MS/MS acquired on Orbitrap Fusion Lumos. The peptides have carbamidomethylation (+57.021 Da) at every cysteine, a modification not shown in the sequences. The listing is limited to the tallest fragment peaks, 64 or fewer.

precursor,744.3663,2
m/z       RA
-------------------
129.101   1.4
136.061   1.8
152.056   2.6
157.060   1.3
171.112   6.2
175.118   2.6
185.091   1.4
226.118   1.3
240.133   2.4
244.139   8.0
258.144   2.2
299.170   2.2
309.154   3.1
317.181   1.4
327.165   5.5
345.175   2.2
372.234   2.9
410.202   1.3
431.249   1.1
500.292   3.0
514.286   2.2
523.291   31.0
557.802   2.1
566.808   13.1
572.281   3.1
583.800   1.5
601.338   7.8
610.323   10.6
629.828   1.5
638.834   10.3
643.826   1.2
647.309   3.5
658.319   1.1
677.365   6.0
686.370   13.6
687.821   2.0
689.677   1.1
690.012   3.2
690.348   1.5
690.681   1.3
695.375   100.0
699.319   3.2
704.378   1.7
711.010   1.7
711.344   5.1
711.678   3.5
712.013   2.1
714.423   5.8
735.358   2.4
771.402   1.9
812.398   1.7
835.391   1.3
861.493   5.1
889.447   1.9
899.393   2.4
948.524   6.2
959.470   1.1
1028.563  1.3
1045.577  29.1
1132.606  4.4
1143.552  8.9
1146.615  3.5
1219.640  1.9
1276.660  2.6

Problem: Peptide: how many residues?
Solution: 13 amino acid residues.

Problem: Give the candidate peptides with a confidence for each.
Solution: {"LGSSPSFLTQKS[Phospho]R": "near certain"}

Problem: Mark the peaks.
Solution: b2 (171.112) | y1 (175.118) | internal SP (185.091) | b3-H2O (240.133) | y2-H3PO4 (244.139) | b3 (258.144) | a4 (317.181) | b4-H2O (327.165) | b4 (345.175) | y3-H3PO4 (372.234) | y7-H3PO4++ (431.249) | y4-H3PO4 (500.292) | y9-H3PO4++ (523.291) | y10-H3PO4++ (566.808) | y9++ (572.281) | y5-H3PO4 (601.338) | y11-H3PO4++ (610.323) | y12-H3PO4++ (638.834) | b7-H2O (658.319) | y12++ (687.821) | precursor-H3PO4++ (695.375) | y5 (699.319) | y6-H3PO4 (714.423) | precursor-H2O++ (735.358) | b8-H2O (771.402) | y6 (812.398) | y7-H3PO4 (861.493) | y8-H3PO4 (948.524) | y7 (959.470) | y9-H3PO4 (1045.577) | y10-H3PO4 (1132.606) | y9 (1143.552) | b11 (1146.615) | y11-H3PO4 (1219.640) | y12-H3PO4 (1276.660)

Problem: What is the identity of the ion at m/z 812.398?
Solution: You are looking at y6 at m/z 812.398, which corresponds to the last 6 residues (LTQKSR), charge 1+.